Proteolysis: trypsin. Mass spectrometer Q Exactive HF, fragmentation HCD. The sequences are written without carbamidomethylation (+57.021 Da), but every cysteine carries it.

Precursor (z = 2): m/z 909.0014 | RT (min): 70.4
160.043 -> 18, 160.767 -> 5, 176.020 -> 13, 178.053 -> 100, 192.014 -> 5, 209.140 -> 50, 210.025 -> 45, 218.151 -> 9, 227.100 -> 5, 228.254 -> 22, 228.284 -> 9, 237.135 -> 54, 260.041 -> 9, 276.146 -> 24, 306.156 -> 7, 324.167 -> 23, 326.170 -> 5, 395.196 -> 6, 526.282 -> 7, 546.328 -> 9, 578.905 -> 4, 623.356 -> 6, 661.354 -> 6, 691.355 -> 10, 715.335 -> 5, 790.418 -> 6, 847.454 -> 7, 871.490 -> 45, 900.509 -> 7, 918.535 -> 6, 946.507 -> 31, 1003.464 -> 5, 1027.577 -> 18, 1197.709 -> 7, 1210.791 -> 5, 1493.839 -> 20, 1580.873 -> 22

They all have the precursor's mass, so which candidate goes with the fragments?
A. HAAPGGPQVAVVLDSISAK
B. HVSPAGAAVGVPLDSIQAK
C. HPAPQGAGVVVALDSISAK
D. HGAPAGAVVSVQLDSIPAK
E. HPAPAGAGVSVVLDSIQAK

B, namely HVSPAGAAVGVPLDSIQAK.

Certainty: 99%
Ions assigned: 218.15 y2, 546.33 y5, 661.35 y6, 871.49 y8, 1027.58 y10, 1493.84 y16, 1580.87 y17, 237.14 b2, 324.17 b3, 691.36 b8, 790.42 b9, 847.45 b10, 946.51 b11, 306.16 b3-H2O, 209.14 a2, 326.17 PLD internal